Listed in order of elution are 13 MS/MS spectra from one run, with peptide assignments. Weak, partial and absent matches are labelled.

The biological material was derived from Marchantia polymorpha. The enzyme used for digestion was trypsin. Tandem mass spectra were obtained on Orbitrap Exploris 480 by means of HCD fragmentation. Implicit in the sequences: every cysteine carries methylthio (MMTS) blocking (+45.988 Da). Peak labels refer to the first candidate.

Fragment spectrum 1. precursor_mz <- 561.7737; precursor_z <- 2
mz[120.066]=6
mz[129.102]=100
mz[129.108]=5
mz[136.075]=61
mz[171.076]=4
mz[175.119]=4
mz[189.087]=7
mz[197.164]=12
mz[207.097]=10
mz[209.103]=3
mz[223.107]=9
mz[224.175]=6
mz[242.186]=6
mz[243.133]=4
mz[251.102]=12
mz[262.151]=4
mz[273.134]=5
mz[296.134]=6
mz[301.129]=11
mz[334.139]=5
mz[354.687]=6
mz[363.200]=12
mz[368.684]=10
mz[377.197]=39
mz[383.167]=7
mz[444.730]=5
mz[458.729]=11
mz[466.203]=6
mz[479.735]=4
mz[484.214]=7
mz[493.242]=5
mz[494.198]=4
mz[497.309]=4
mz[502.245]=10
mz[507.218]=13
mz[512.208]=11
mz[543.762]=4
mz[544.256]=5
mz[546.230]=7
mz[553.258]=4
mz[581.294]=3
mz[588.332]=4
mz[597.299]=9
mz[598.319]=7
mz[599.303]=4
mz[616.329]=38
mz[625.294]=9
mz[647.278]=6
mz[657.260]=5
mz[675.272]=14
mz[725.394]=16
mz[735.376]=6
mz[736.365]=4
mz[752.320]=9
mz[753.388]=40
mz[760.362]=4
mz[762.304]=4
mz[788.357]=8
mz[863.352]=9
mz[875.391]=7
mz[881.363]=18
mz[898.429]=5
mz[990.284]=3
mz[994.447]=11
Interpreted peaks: {"y1 +T": 120.07, "y2 +S": 207.10, "y4 +HY": 507.22, "y7 +SSA": 752.32, "y8 +E": 881.36, "y9 +L": 994.45, "b2 +KL": 242.19, "b6": 616.33, "b7 +H": 753.39, "b7^2": 377.20, "b8^2 +Y": 458.73, "b9^2 +S": 502.25, "y2-18": 189.09, "y6-18": 647.28, "y8-18": 863.35, "b2-18": 224.18, "b6-18": 598.32, "b6-17": 599.30, "b7-18": 735.38, "b7-17": 736.37, "b7-17^2": 368.68, "b9-18^2": 493.24, "a6": 588.33, "a7": 725.39, "precursor-17^2": 553.26, "internal AH": 209.10, "internal YS-28": 223.11, "internal LE": 243.13, "internal YS": 251.10, "internal HY-28": 273.13, "internal SAH": 296.13, "internal HY": 301.13, "internal SSAH": 383.17, "imm Y": 136.08}
Interpretation: KLESSAHYST
ID confidence: firm
Formula: C48H75N13O18
Order not fixed by the main ion series: S4-A6

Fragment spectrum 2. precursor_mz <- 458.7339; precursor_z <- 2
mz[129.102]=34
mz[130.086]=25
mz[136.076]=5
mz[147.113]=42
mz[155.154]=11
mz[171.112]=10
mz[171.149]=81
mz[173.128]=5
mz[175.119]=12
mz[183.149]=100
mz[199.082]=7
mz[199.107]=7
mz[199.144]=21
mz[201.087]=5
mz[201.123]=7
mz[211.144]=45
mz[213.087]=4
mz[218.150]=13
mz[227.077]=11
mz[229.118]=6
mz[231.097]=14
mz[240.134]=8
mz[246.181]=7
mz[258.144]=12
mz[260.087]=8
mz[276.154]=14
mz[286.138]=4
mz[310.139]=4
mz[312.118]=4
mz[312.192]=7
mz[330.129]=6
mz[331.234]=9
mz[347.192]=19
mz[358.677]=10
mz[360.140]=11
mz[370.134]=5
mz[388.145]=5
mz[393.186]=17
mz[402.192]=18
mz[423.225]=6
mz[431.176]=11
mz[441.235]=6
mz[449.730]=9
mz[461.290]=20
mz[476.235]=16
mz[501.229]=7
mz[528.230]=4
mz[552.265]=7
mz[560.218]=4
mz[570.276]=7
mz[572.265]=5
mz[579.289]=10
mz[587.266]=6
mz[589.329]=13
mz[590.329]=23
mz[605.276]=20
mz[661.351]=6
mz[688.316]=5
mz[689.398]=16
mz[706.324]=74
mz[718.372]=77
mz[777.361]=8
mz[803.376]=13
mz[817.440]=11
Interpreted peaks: {"y1 +K": 147.11, "y2 +E": 276.15, "y3 +A": 347.19, "y4 +E": 476.24, "y5 +E": 605.28, "y6 +T": 706.32, "y7 +A": 777.36, "b2 +[+26.0157]-LA": 211.14, "b3 +T": 312.19, "b4 +E": 441.24, "b5 +E": 570.28, "y1-18": 129.10, "y1-17": 130.09, "y2-18": 258.14, "y5-18": 587.27, "y6-18": 688.32, "b4-18": 423.23, "b5-18": 552.27, "a2": 183.15, "precursor-18^2": 449.73, "internal EA": 201.09, "internal TE-18": 213.09, "internal TE": 231.10, "internal EEA-18": 312.12, "internal EEA": 330.13, "internal TEE": 360.14, "internal ATEE": 431.18}
Interpretation: [+26.0157]-LATEEAEK
ID confidence: fair

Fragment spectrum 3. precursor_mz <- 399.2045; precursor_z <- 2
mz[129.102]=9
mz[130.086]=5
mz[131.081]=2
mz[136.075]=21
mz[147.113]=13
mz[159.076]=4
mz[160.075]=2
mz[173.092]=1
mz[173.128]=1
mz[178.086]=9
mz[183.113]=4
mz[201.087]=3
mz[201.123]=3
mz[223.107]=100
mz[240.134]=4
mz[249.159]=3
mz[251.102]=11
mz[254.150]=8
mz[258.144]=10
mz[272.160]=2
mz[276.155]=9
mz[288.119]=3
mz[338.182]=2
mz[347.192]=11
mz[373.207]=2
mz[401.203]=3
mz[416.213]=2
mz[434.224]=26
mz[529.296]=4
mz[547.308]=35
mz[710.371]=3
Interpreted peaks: {"y1 +K": 147.11, "y2 +E": 276.16, "y3 +A": 347.19, "y4 +S": 434.22, "y5 +L": 547.31, "y6 +Y": 710.37, "b2 +SY": 251.10, "y1-18": 129.10, "y1-17": 130.09, "y2-18": 258.14, "y4-18": 416.21, "y5-18": 529.30, "a2": 223.11, "internal SA-28": 131.08, "internal SA": 159.08, "internal AE-28": 173.09, "internal LS-28": 173.13, "internal LS-18": 183.11, "internal AE": 201.09, "internal LS": 201.12, "internal LSA-18": 254.15, "internal LSA": 272.16, "internal SAE": 288.12, "internal LSAE": 401.20, "imm Y": 136.08}
Interpretation: SYLSAEK
ID confidence: firm
Formula: C35H56N8O13
Order not fixed by the main ion series: none

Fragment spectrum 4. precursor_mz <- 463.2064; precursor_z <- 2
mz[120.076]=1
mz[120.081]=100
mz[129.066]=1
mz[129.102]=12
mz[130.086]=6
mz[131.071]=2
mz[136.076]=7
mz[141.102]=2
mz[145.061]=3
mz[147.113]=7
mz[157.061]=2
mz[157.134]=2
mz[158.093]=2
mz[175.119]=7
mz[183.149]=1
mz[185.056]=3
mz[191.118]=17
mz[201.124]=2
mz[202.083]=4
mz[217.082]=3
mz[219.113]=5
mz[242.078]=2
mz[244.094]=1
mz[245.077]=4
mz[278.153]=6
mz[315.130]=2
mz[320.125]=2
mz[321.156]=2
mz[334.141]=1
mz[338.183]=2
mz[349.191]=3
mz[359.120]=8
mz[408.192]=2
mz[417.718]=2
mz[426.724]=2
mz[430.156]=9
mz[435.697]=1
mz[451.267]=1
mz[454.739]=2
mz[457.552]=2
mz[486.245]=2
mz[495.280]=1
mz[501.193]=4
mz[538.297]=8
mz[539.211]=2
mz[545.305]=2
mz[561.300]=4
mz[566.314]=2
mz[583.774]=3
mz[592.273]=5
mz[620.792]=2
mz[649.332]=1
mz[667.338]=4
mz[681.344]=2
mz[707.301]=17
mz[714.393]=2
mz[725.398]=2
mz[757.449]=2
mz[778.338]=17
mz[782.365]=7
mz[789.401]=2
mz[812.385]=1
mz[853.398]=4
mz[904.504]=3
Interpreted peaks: {"y1 +K": 147.11, "y2 +M": 278.15, "y3 +A": 349.19, "y5 +EN": 592.27, "y6 +D": 707.30, "y7 +A": 778.34, "b2 +FA": 219.11, "b3 +D": 334.14, "y1-18": 129.10, "y1-17": 130.09, "a2": 191.12, "internal DE-28": 217.08, "internal EN": 244.09, "internal DE": 245.08, "internal ENA": 315.13, "internal DEN": 359.12, "internal ADEN": 430.16, "imm F": 120.08}
Interpretation: FADENAMK
ID confidence: firm
Formula: C39H60N10O14S
Order not fixed by the main ion series: E4-N5

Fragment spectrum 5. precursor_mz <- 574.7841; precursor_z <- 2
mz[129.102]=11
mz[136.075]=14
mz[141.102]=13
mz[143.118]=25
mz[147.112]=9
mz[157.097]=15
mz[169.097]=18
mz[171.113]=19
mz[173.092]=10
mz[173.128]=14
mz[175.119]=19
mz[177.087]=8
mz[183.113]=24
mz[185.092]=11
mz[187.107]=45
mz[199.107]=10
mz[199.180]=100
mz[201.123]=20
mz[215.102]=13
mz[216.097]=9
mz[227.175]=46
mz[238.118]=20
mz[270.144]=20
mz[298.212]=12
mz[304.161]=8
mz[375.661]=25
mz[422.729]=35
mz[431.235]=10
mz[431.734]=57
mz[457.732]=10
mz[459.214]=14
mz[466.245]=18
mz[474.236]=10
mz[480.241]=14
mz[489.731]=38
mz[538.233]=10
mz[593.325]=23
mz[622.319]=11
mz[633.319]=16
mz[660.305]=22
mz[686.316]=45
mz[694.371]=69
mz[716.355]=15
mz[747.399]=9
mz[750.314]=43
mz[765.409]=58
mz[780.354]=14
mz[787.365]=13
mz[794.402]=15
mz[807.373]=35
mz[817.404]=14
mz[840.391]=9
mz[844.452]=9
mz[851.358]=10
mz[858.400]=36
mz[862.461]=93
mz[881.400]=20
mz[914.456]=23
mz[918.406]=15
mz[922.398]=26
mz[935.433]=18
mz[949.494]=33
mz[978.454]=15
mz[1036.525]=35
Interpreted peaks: {"y1 +R": 175.12, "y2 +E": 304.16, "y5 +SLE": 633.32, "y6 +M[+15.9949]": 780.35, "y7 +T": 881.40, "y8 +P": 978.45, "y8^2": 489.73, "b2 +AV": 171.11, "y6-64": 716.36, "y7-64": 817.40, "y8-64": 914.46, "y8-64^2": 457.73, "a2": 143.12}
Interpretation: AVPTM[+15.9949]SLEER
ID confidence: good
Formula: C47H81N13O18S
Order not fixed by the main ion series: A1-V2, S6-E8

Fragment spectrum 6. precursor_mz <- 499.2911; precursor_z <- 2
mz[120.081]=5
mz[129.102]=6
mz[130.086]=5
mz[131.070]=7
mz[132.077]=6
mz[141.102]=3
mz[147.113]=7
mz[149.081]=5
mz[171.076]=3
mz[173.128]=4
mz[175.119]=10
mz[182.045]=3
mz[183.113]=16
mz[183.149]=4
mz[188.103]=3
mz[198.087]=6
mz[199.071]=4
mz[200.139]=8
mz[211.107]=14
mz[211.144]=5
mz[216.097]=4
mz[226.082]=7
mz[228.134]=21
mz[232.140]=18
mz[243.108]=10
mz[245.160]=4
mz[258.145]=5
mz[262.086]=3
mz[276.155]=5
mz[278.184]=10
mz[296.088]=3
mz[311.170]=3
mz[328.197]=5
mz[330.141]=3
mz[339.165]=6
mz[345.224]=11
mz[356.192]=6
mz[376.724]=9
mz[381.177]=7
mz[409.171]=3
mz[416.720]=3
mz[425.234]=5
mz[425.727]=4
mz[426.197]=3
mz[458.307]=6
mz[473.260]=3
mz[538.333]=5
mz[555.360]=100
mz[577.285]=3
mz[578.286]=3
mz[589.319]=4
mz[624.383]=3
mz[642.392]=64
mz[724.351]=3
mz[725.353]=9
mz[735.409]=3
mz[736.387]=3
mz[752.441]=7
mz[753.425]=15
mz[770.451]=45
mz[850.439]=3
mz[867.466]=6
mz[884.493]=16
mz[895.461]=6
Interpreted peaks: {"y1 +R": 175.12, "y2 +G": 232.14, "y3 +L": 345.22, "y4 +L": 458.31, "y5 +P": 555.36, "y5^2": 278.18, "y6 +S": 642.39, "y7 +Q": 770.45, "y8 +N": 884.49, "b2 +LN": 228.13, "b3 +Q": 356.19, "y5-17": 538.33, "y6-18": 624.38, "y7-18": 752.44, "y7-17": 753.43, "y7-18^2": 376.72, "y8-17": 867.47, "b2-17": 211.11, "b3-17": 339.17, "b4-17": 426.20, "a2": 200.14, "a3": 328.20, "internal PL-28": 183.15, "internal QS-28": 188.10, "internal QS-18": 198.09, "internal PL": 211.14, "internal QS": 216.10, "internal NQ": 243.11, "internal NQS": 330.14}
Interpretation: LNQSPLLGR
ID confidence: firm
Formula: C43H76N14O13
Order not fixed by the main ion series: none

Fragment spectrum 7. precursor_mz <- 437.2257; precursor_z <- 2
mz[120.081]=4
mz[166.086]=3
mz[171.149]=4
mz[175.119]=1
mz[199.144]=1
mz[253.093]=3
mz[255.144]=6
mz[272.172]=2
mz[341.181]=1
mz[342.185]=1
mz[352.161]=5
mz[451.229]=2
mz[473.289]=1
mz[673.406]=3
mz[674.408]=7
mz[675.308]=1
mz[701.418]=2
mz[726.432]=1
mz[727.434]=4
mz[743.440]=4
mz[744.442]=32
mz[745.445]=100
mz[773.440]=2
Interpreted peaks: {"y1 +F": 166.09, "y6": 675.31, "b2 +VV": 199.14, "b4 +DH": 451.23, "a2": 171.15, "imm F": 120.08}
Interpretation: VVDHVGTF
ID confidence: tentative

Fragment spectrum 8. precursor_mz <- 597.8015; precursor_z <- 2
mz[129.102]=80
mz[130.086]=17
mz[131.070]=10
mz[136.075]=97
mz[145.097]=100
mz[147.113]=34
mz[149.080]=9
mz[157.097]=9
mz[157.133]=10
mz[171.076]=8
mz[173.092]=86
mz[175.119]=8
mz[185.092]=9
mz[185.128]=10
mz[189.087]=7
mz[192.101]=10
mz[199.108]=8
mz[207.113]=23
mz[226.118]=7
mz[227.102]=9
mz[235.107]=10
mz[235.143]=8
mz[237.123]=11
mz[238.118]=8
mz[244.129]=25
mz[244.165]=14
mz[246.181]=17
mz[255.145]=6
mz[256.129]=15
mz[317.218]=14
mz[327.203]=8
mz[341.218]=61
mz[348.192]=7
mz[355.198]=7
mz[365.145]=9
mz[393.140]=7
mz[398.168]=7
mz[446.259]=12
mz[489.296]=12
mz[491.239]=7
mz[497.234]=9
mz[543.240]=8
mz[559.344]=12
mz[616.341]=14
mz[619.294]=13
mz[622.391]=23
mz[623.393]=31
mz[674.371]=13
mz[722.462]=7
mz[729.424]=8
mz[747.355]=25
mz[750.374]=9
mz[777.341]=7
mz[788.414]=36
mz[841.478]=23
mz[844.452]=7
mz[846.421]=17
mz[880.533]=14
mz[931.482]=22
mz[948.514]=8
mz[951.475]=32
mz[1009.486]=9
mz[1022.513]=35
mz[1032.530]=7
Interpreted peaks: {"y1 +K": 147.11, "y2 +V": 246.18, "y3 +A": 317.22, "y4 +E": 446.26, "y5 +I": 559.34, "y6 +D": 674.37, "y7 +N": 788.41, "y8 +Y": 951.48, "y9 +A": 1022.51, "b2 +TA": 173.09, "b3 +A": 244.13, "y1-18": 129.10, "y1-17": 130.09, "b3-18": 226.12, "a2": 145.10, "internal AY-28": 207.11, "internal AY": 235.11, "internal YND": 393.14, "imm Y": 136.08}
Interpretation: TAAYNDIEAVK
ID confidence: firm
Formula: C52H83N13O19
Order not fixed by the main ion series: T1-A2

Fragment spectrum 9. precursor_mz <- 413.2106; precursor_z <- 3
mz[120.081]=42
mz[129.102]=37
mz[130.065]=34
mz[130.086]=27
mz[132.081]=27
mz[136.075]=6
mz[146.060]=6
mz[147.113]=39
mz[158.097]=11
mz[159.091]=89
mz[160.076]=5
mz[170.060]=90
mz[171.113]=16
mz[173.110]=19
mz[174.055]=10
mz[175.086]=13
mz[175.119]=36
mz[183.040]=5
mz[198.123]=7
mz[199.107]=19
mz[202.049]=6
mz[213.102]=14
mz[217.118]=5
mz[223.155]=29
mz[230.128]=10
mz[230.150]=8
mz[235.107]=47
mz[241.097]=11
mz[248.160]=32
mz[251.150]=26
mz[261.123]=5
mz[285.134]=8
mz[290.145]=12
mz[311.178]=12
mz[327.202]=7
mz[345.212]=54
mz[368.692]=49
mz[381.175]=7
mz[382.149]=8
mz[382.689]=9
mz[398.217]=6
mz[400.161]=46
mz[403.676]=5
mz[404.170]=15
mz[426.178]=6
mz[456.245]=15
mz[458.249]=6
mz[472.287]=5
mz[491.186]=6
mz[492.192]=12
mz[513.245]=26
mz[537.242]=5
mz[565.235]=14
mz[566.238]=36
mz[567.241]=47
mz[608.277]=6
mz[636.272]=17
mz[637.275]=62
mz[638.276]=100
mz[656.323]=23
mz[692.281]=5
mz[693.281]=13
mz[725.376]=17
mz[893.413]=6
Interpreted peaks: {"y1 +K": 147.11, "y2 +T": 248.16, "y3 +P": 345.21, "y3^2": 173.11, "y7": 725.38, "b3 +DFH": 400.16, "b4 +L": 513.25, "b7^2 +PT[-18.0106]A": 382.69, "b8 +E": 893.41, "y1-18": 129.10, "y1-17": 130.09, "y2-18": 230.15, "y3-18": 327.20, "y4-18": 456.25, "b3-18": 382.15, "a2": 235.11, "internal PT[-18.0106]AE": 381.18, "internal FHL": 398.22, "imm F": 120.08}
Interpretation: DFHLPT[-18.0106]AEPTK
ID confidence: fair
Next best: DFHLPTAE[-18.0106]PTK (speculative)
The peaks do not settle the modification site.

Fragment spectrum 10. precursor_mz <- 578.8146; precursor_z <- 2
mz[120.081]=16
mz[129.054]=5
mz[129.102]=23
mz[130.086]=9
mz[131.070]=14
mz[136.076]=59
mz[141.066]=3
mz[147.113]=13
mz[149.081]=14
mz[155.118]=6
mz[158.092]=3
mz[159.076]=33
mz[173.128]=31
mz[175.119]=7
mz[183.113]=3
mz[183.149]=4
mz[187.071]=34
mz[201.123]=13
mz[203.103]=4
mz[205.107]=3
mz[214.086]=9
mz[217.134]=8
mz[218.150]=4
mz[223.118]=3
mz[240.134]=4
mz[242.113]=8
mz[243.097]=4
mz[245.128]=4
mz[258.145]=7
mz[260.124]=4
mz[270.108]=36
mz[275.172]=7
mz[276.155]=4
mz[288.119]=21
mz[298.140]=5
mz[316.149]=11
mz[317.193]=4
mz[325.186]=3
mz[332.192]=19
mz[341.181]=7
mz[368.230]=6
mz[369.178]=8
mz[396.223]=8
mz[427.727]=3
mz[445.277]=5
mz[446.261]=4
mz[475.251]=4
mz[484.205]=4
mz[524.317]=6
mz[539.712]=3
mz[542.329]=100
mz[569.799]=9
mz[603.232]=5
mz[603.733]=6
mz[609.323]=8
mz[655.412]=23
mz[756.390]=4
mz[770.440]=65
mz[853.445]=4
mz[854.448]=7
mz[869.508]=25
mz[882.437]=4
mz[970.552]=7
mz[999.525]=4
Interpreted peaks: {"y1 +K": 147.11, "y2 +A": 218.15, "y3 +G": 275.17, "y4 +G": 332.19, "y5 +L": 445.28, "y6 +P": 542.33, "y7 +I": 655.41, "y8 +D": 770.44, "y9 +V": 869.51, "y10 +T": 970.55, "b2 +DA": 187.07, "b3 +T": 288.12, "y1-18": 129.10, "y1-17": 130.09, "y2-17": 201.12, "y3-17": 258.15, "b3-18": 270.11, "b4-18": 369.18, "b5-18": 484.21, "a2": 159.08, "a3": 260.12, "internal TVD-18": 298.14, "internal TVD": 316.15, "internal PLGG": 325.19, "internal PLGGA": 396.22}
Interpretation: DATVDIPLGGAK
ID confidence: firm
Formula: C50H85N13O18
Order not fixed by the main ion series: D1-A2

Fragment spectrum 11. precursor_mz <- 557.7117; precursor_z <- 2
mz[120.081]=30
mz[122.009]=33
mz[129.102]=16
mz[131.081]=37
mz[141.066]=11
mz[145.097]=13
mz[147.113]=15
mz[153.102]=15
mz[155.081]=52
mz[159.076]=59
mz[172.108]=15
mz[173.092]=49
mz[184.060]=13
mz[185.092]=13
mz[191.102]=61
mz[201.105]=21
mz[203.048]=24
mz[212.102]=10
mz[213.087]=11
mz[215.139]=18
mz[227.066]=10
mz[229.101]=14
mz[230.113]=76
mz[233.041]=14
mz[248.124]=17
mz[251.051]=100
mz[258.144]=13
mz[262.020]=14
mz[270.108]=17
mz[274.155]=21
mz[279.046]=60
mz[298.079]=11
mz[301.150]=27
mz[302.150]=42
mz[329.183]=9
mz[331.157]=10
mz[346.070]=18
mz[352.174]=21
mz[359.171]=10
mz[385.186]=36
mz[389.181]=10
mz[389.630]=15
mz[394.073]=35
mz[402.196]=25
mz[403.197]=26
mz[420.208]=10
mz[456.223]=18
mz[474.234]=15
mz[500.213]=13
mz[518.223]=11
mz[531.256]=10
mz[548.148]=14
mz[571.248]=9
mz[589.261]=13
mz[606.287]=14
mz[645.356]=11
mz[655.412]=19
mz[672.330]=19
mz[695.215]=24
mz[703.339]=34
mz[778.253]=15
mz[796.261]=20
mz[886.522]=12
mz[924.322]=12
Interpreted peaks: {"y2 +TA": 191.10, "y3 +G": 248.12, "y5 +TA": 420.21, "b2 +CE": 279.05, "b3 +D": 394.07, "b5 +PG": 548.15, "b6 +F": 695.22, "b7 +T": 796.26, "b9 +AG": 924.32, "y2-18": 173.09, "y3-18": 230.11, "y4-18": 301.15, "y5-18": 402.20, "y7-18": 606.29, "y8-18": 703.34, "b7-18": 778.25, "a1": 122.01, "a2": 251.05, "internal GT-28": 131.08, "internal GT-18": 141.07, "internal PG": 155.08, "internal GT": 159.08, "internal DP-28": 185.09, "internal DP": 213.09, "internal DPG": 270.11, "internal PGF": 302.15, "internal PGFT": 403.20, "internal PGFTA": 474.23, "internal PGFTAG": 531.26, "imm F": 120.08}
Interpretation: CEDPGFTAGTA
ID confidence: firm
Formula: C45H67N11O18S2
Order not fixed by the main ion series: C1-E2, P4-G5, T10-A11

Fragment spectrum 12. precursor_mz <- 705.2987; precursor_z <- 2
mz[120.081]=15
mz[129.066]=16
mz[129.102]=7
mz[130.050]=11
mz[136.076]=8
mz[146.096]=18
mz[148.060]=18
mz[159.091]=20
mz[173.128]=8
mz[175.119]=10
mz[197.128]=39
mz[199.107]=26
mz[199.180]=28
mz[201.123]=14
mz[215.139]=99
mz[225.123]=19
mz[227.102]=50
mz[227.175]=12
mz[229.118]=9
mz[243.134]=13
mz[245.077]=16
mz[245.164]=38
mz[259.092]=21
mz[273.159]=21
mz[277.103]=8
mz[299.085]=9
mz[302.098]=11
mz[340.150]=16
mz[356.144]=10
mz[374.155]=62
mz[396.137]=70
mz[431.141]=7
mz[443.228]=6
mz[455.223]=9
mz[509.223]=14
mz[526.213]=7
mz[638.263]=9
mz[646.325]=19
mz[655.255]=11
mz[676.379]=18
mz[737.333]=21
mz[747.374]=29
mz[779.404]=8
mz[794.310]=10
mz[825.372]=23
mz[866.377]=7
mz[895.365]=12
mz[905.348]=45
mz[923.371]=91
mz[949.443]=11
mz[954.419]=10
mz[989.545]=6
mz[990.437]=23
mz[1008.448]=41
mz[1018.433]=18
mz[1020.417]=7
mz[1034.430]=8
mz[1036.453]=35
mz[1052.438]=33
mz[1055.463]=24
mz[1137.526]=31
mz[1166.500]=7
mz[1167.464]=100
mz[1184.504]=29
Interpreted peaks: {"y1 +E": 148.06, "y2 +E": 277.10, "y3 +P": 374.16, "y5 +E[+21.9819]I": 638.26, "y6 +V": 737.33, "y7 +E": 866.38, "y9 +EG": 1052.44, "y10 +D": 1167.46, "b2 +EI": 243.13, "b9": 1036.45, "y1-18": 130.05, "y2-18": 259.09, "y3-18": 356.14, "y9-18": 1034.43, "b2-18": 225.12, "b3-18": 340.15, "b5-18": 526.21, "b6-18": 655.26, "b8-18": 905.35, "b9-18": 1018.43, "a2": 215.14, "a9": 1008.45, "internal PE-28": 199.11, "internal ID-28": 201.12, "internal PE": 227.10, "internal ID": 229.12, "internal DE": 245.08, "internal DEG": 302.10, "internal DEGE": 431.14}
Interpretation: EIDEGEVEIPEE with a sodium ion in place of a proton (+21.982 Da) (unlocalised)
ID confidence: good

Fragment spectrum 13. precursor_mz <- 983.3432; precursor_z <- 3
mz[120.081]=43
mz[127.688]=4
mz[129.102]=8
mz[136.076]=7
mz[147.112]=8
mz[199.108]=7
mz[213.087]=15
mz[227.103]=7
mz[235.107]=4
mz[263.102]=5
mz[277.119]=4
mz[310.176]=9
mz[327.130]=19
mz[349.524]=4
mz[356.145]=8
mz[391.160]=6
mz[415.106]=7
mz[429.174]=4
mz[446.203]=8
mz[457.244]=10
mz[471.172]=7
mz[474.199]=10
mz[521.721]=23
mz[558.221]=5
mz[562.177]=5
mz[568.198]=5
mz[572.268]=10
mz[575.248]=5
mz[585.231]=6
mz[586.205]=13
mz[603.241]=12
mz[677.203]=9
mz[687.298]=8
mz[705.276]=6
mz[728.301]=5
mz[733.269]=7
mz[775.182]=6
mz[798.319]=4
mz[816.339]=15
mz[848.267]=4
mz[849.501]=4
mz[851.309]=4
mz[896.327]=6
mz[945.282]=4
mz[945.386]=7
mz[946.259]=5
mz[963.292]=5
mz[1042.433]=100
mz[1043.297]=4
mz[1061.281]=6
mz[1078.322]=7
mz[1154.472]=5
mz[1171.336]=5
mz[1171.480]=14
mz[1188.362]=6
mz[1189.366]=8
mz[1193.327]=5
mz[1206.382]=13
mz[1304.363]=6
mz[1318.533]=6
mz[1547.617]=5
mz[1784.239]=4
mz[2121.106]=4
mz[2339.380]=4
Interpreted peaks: {"y1 +K": 147.11, "y2 +Y": 310.18, "y3 +F": 457.24, "y4 +D": 572.27, "y5 +D": 687.30, "y6 +E": 816.34, "y7 +E": 945.39, "y8 +P": 1042.43, "y8^2": 521.72, "y9 +E": 1171.48, "y10 +F": 1318.53, "y12 +DN": 1547.62, "b2 +FD": 263.10, "b6": 775.18, "b9 +GND": 1061.28, "b11 +DQ": 1304.36, "y1-18": 129.10, "b5-98": 562.18, "b6-98": 677.20, "b8-98": 848.27, "b9-98": 963.29, "b10-98": 1078.32, "b11-98": 1206.38, "a2": 235.11, "internal EP-28": 199.11, "internal PD": 213.09, "internal EP": 227.10, "internal FE": 277.12, "internal PDN": 327.13, "internal EPE": 356.15, "internal NFE": 391.16, "internal PEED": 471.17, "internal PDNF": 474.20, "internal PDNFE": 603.24, "internal PEEDDF": 733.27, "imm F": 120.08, "imm Y": 136.08}
Interpretation: FDDS[+79.9663]DDGNDDQPDNFEPEEDDFYK
ID confidence: good
Formula: C121H159N28O57P
Order not fixed by the main ion series: F1-D2, D3-D6, G7-D9, D10-Q11, D13-N14